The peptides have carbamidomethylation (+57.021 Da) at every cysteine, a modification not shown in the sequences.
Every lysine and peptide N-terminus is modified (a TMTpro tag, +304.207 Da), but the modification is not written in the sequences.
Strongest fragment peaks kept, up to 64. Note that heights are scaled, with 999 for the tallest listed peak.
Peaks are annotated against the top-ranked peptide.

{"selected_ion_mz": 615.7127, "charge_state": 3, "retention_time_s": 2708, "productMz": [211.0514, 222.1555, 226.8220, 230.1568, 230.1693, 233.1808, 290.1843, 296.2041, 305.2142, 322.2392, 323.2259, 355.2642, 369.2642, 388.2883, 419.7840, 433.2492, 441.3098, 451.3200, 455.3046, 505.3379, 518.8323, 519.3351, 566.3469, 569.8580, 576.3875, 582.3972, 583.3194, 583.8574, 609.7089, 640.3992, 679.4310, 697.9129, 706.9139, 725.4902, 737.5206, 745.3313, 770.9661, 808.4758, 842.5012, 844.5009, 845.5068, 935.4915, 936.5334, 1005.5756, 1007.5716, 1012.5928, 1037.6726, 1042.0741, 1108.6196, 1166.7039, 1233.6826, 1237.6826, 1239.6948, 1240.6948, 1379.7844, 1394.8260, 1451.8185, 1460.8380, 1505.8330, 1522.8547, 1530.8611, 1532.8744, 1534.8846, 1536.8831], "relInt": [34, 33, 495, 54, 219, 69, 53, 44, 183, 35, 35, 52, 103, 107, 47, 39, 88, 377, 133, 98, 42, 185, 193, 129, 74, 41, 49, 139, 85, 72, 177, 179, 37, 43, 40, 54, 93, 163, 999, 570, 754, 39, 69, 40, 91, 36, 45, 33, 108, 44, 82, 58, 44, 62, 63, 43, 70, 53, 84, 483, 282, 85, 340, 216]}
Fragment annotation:
- 451.3200: y1 +K
- 566.3469: y2 +D
- 679.4310: y3 +L
- 808.4758: y4 +E
- 936.5334: y5 +Q
- 1007.5716: y6 +A
- 1108.6196: y7 +T
- 737.5206: b1 +K
- 369.2642: b1++
- 419.7840: b2++ +T
- 455.3046: b3++ +A
- 1037.6726: b4 +Q
- 519.3351: b4++
- 1166.7039: b5 +E
- 583.8574: b5++
- 640.3992: b6++ +L
- 1394.8260: b7 +D
- 697.9129: b7++
- 609.7089: prec-H2O+++
- 305.2142: cleaved tag
Leading candidate: KTAQELDK
How sure: secure, 99%
PTMs: only the fixed ones | Monoisotopic mass: 1844.1189 Da | Explained intensity: 28% | Bonds covered: 7 of 7 | Stretches of unproven order: none

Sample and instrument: Proteins were subjected to digestion with trypsin. The experiment used Orbitrap Fusion Lumos as its mass spectrometer.